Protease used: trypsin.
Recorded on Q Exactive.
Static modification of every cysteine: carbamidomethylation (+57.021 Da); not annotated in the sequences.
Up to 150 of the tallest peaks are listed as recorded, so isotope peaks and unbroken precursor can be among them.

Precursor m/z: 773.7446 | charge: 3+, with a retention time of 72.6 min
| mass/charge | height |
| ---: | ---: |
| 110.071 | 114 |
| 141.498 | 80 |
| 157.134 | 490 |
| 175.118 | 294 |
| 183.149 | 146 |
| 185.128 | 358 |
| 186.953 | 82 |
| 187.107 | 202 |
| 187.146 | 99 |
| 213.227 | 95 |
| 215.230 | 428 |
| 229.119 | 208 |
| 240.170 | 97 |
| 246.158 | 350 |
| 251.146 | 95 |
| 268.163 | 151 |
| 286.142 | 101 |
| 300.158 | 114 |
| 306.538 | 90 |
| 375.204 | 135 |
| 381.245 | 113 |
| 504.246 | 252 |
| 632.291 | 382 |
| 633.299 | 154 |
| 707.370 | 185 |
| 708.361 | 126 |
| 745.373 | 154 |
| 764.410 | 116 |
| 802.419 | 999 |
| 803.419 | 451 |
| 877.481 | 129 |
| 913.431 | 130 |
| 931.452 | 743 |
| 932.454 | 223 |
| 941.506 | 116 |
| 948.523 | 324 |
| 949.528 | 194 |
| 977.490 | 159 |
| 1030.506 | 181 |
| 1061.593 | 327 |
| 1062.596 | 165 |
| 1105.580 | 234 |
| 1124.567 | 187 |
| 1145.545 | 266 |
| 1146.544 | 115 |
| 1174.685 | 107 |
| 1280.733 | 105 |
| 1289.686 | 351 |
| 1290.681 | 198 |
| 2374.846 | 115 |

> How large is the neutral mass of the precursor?
2318.212 Da; that is (m/z − 1.00728) times 3.

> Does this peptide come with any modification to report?
No.

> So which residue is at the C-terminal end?
R, that is, arginine.

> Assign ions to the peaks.
110.07 = immonium H, 157.13 = a2, 175.12 = y1, 185.13 = b2, 229.12 = int. LD, 246.16 = y2, 286.14 = int. DAV, 300.16 = int. ALD, 375.20 = y3, 504.25 = y4, 632.29 = y5, 633.30 = y5 iso1, 745.37 = y6, 802.42 = y7, 803.42 = y7 iso1, 913.43 = y8-H2O, 931.45 = y8, 932.45 = y8 iso1, 948.52 = b9, 949.53 = b9 iso1, 1030.51 = y9, 1061.59 = b10, 1062.60 = b10 iso1, 1145.55 = y10, 1146.54 = y10 iso1, 1174.69 = b11, 1289.69 = b12, 1290.68 = b12 iso1

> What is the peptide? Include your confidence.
{"LALDAVHLDILDVEGLQEEAR": 0.99}

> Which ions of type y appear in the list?
y1, y2, y3, y4, y5, y6, y7, y8, y9 and y10.

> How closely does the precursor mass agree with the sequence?
Theory gives m/z 773.7445; the error is then +0.1 ppm.

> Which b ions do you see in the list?
b2, b9, b10, b11 and b12.

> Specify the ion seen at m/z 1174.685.
The ion b11 accounts for m/z 1174.685: the first 11 residues (LALDAVHLDIL), charge 1+.